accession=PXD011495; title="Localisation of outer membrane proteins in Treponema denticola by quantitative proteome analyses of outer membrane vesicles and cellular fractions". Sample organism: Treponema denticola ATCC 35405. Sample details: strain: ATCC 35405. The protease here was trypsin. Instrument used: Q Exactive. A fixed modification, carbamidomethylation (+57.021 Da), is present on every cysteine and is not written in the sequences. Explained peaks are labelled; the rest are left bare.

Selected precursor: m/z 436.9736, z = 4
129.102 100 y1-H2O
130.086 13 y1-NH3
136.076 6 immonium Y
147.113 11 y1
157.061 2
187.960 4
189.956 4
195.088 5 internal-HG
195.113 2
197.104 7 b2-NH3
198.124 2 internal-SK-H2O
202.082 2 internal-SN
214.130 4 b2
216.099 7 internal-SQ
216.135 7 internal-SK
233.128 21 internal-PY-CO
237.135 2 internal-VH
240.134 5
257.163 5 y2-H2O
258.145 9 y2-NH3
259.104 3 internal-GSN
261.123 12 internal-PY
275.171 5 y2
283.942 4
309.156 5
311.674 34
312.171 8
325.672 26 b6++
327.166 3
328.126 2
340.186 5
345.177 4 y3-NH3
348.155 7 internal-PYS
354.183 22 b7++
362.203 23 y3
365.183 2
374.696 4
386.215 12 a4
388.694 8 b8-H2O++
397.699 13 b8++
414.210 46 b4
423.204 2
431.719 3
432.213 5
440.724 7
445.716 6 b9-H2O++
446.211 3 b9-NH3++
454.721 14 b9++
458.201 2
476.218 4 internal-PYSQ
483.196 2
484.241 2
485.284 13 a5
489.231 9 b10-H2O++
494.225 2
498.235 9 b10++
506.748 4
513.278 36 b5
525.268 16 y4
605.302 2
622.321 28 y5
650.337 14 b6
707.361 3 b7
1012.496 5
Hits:
1. GRAEVHGSNSKPYSQK (99%)
Formula: C73H117N25O25
Calculated mass: 1743.8652 Da
Precursor mass error: +0.0 ppm
Explained intensity: 82%
Bond coverage: 13 of 15
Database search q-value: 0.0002
Protein: Large ribosomal subunit protein uL4 (rplD, P61070)